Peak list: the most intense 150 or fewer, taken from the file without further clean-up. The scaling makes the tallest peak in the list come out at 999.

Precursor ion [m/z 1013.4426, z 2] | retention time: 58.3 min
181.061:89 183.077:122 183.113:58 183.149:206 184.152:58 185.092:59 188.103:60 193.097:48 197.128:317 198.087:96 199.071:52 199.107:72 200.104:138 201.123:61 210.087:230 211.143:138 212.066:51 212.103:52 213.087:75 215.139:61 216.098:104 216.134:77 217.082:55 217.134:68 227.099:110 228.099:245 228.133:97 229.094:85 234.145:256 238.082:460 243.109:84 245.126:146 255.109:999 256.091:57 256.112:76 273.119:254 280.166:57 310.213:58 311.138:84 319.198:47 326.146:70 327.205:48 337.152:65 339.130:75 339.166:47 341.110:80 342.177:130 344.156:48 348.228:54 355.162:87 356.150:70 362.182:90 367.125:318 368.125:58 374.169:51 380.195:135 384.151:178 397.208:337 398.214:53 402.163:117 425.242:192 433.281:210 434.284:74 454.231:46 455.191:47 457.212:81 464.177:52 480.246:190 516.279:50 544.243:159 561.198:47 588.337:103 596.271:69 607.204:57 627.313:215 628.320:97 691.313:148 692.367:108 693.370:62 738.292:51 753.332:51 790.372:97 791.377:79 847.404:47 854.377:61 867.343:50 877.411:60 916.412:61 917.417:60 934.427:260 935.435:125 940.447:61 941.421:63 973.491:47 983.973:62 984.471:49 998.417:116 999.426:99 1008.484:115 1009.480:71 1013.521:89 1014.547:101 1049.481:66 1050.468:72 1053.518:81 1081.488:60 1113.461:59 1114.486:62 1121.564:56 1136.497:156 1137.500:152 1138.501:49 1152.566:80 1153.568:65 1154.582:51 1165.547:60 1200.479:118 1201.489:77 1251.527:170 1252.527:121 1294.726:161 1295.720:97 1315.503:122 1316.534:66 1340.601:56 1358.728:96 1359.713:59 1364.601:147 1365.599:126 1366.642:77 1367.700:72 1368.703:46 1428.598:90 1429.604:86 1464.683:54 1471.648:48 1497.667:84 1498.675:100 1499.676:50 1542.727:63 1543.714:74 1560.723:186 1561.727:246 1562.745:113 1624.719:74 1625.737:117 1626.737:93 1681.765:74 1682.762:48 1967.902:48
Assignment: (+57.02)-NTEPVLDSDGSYFM(+15.99)YSK (confidence 75%)
Precursor neutral mass: 2024.871 Da
Explained peaks: 234.15 (y2); 397.21 (y3); 544.24 (y4); 691.31 (y5); 854.38 (y6); 1113.46 (y9); 1200.48 (y10); 1315.50 (y11); 1428.60 (y12); 1624.72 (y14); 273.12 (b2); 402.16 (b3); 216.13 (y2-H2O); 480.25 (y4-CH4SO); 627.31 (y5-CH4SO); 790.37 (y6-CH4SO); 877.41 (y7-CH4SO); 934.43 (y8-CH4SO); 1364.60 (y12-CH4SO); 1560.72 (y14-CH4SO); 255.11 (b2-H2O); 256.09 (b2-NH3); 384.15 (b3-H2O); 245.13 (a2); 374.17 (a3); 310.21 (int PVL); 425.24 (int PVLD); 455.19 (int GSYF); 256.11 (b2-H2O M+1); 398.21 (y3 M+1); 628.32 (y5-CH4SO M+1); 791.38 (y6-CH4SO M+1); 935.44 (y8-CH4SO M+1); 1201.49 (y10 M+1); 1365.60 (y12-CH4SO M+1); 1429.60 (y12 M+1); 1561.73 (y14-CH4SO M+1)

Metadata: The digestion used trypsin. Tandem mass spectra were obtained on Q Exactive by means of HCD fragmentation.